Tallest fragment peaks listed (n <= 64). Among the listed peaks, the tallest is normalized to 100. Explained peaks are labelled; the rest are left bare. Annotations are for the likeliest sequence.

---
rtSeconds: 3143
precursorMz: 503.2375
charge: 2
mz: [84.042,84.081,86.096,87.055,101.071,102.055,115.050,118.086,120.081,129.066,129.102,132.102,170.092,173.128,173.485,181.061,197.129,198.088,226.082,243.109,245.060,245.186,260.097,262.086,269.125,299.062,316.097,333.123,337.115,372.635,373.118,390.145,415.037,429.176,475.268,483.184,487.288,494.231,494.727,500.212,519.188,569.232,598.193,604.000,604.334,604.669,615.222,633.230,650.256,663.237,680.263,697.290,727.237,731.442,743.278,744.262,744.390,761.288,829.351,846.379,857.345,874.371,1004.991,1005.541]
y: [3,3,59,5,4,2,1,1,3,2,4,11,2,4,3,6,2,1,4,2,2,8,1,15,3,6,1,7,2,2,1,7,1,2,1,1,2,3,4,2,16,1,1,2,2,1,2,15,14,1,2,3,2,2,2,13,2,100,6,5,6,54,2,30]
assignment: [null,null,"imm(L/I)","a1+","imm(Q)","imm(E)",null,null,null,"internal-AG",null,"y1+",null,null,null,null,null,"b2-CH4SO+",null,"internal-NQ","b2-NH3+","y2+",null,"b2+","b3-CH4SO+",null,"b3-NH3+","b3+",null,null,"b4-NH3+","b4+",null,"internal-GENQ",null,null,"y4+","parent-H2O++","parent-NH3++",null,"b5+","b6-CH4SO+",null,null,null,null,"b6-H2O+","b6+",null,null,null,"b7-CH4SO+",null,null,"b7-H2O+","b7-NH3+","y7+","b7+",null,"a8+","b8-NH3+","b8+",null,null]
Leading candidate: NM(+15.99)AGENQLL
Probability correct: 99%
Modified residues: oxidation on M2
Molecular formula: C40H68N12O16S
Intensity explained: 75%
Backbone bonds with an ion: 7 of 8
Species: Homo sapiens
Order not shown by the fragments: N1-M2

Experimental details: Sample source (organism): Homo sapiens. Experimental condition: run type: fraction series; strain: SK-N-MC expressing HLA-A*02:01; material: cells; health: Ewing sarcoma; treatment: untreated; extract: HLA class I peptides (bb7.2 immunoprecipitation); fraction: 8. The peptides under study were measured in the absence of a protease digestion step. What were the spectra measured on? Orbitrap Fusion.